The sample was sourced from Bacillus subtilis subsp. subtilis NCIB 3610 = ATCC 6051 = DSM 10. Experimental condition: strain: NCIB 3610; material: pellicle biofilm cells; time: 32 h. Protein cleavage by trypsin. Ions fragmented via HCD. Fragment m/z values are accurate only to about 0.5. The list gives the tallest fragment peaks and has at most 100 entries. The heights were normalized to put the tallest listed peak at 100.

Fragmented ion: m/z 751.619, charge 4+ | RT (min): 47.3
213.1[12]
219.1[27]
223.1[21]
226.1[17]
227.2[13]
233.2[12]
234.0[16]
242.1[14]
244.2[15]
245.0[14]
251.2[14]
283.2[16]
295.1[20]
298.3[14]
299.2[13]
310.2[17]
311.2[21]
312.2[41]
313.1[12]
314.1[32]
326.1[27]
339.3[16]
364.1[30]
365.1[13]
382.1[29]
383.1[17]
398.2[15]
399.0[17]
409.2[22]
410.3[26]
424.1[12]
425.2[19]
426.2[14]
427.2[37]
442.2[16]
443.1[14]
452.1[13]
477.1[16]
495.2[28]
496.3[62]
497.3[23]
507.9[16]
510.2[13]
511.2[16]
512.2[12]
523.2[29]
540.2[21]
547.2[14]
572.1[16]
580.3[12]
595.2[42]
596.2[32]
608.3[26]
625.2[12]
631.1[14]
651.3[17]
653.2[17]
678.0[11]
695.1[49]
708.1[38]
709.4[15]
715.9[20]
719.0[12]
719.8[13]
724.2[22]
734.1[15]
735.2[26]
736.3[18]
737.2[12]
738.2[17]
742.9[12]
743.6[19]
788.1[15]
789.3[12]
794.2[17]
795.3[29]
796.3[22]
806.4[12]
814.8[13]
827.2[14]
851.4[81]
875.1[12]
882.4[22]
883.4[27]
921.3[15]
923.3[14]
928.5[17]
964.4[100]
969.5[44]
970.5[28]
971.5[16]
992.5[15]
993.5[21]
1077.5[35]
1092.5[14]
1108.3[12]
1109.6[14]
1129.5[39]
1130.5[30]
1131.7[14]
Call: MSYFLNIHGPSEPVETAC[Carbamidomethyl]SSSLVAIHR selected as M+1
Certainty: probable
Chemical formula: C131H204N36O41S2
Explained intensity: 26%
Bond coverage: 13 of 26
Precursor neutral mass: 3002.447 Da (M+1 peak)
Peak assignments: b2 at 219.1 | y2 at 312.2 | b3 at 382.1 | y3 at 425.2 | y4 at 496.3 | y4 isotope at 497.3 | y5 at 595.2 | y6 at 708.1 | y13++ at 715.9 | b6-H2O at 738.2 | y7 at 795.3 | b15++ at 851.4 | y8 at 882.4 | y9 at 969.5 | y10 at 1129.5 | y10 isotope at 1130.5